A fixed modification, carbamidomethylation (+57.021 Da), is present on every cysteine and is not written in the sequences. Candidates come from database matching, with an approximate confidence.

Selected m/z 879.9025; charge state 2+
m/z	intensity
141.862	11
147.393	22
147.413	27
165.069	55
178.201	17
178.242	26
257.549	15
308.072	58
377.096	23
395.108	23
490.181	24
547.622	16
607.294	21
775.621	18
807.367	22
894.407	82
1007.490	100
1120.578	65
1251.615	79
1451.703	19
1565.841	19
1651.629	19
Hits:
* M[Oxidation]CSLMLISAETTEEK (prob. 99%)
Precursor error: +1.1 ppm
Explained intensity: 68%
Source protein: Tubulin--tyrosine ligase-like protein 12 (LOC113504841, A0A7E5WS43)
Location: 109-123
Order taken from the database: M1-C2, A9-E10, T11-K15
Identified fragments:
308.07	b2
377.10	b3-H2O
395.11	b3
490.18	b4-H2O
607.29	y5
807.37	y7
894.41	y8
1007.49	y9
1120.58	y10
1251.62	y11
1451.70	y13

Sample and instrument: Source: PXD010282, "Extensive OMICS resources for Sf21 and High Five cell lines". The study covers Spodoptera frugiperda and Trichoplusia ni. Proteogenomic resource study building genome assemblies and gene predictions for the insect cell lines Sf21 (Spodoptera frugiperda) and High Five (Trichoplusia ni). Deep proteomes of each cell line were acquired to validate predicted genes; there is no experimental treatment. Conditions of this sample: strain: High Five; material: cells; extract: tryptic peptides, high pH reversed-phase prefractionated; method: MaxQuant Andromeda peak list, HCD FTMS. The digesting enzyme was trypsin. Where isotope peaks gave a fragment's charge, it was converted to its singly charged m/z.